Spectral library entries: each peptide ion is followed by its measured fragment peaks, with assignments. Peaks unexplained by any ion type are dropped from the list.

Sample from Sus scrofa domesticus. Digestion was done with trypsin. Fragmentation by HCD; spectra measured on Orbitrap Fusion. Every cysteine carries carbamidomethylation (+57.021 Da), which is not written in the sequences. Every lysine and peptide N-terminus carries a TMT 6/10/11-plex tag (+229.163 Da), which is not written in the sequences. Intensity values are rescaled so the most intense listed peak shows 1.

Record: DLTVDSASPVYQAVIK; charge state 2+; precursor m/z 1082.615
m/z = 1391.8008, rel = 0.10, id = y(11) / m/z = 1233.7322, rel = 0.08, id = y(9) / m/z = 1214.6489, rel = 0.15, id = b(10) / m/z = 1146.7054, rel = 0.34, id = y(8) / m/z = 1074.1082, rel = 0.15, id = precursor-NH3²⁺ / m/z = 1018.5234, rel = 0.57, id = b(8) / m/z = 1000.5125, rel = 0.28, id = b(8)-H2O / m/z = 950.5841, rel = 0.25, id = y(6) /
m/z = 931.4924, rel = 0.39, id = b(7) / m/z = 913.4819, rel = 0.20, id = b(7)-H2O / m/z = 903.4935, rel = 0.07, id = a(7) / m/z = 860.4554, rel = 0.32, id = b(6) / m/z = 842.4429, rel = 0.10, id = b(6)-H2O / m/z = 787.5233, rel = 0.17, id = y(5) / m/z = 773.4232, rel = 0.96, id = b(5) / m/z = 755.4058, rel = 0.06, id = b(5)-H2O /
m/z = 659.4657, rel = 0.40, id = y(4) / m/z = 658.3979, rel = 0.35, id = b(4) / m/z = 640.3841, rel = 0.07, id = b(4)-H2O / m/z = 630.4022, rel = 0.08, id = a(4) / m/z = 588.4274, rel = 0.30, id = y(3) / m/z = 559.3282, rel = 0.67, id = b(3) / m/z = 559.2858, rel = 0.07, id = int PVYQA / m/z = 541.3178, rel = 0.12, id = b(3)-H2O /
m/z = 489.3596, rel = 0.64, id = y(2) / m/z = 488.2506, rel = 0.13, id = int PVYQ / m/z = 458.2805, rel = 0.40, id = b(2) / m/z = 430.2859, rel = 0.19, id = a(2) / m/z = 376.2755, rel = 1.00, id = y(1) / m/z = 363.1650, rel = 0.06, id = int YQA / m/z = 360.1914, rel = 0.06, id = int PVY / m/z = 345.1969, rel = 0.79, id = b(1) /
m/z = 292.1287, rel = 0.06, id = int YQ / m/z = 284.1588, rel = 0.05, id = int SPV / m/z = 230.1698, rel = 0.77, id = intact tag / m/z = 197.1280, rel = 0.10, id = int PV / m/z = 169.1333, rel = 0.12, id = int PV-CO / m/z = 136.0755, rel = 0.08, id = imm. Y
Est. probability: 0.99